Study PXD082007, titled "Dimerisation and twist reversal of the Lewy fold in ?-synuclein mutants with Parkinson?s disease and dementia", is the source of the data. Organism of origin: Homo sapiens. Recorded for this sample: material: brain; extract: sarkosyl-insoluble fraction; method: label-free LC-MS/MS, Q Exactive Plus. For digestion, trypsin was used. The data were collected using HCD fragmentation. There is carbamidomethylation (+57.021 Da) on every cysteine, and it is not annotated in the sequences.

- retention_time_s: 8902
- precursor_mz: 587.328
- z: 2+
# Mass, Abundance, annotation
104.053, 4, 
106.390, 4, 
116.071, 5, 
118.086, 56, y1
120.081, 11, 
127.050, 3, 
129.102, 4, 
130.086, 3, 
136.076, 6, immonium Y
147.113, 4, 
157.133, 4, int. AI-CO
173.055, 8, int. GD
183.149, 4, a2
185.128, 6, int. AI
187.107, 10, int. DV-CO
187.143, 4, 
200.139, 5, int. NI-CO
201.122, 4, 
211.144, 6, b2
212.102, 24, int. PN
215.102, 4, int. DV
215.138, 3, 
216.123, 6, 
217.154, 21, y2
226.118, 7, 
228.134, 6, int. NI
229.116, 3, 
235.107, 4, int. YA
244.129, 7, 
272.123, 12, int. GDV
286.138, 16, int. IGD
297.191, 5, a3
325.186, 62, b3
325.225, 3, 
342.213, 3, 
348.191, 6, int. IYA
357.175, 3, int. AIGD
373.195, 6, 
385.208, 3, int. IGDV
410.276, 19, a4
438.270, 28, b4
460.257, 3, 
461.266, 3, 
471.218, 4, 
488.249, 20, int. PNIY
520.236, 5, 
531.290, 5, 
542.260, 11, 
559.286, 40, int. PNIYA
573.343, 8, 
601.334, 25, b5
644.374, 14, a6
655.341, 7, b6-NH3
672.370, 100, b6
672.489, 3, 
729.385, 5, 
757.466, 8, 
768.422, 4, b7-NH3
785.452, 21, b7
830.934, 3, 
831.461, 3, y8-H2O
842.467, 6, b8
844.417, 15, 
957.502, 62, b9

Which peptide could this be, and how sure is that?
IPNIYAIGDVV
ID confidence: 99%

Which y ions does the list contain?
y1 and y2.

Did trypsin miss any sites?
None present.

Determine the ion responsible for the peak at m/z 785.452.
m/z 785.452 is due to b7, that is, the first 7 residues (IPNIYAI), charge 1+.

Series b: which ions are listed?
b2, b3, b4, b5, b6, b7, b8 and b9.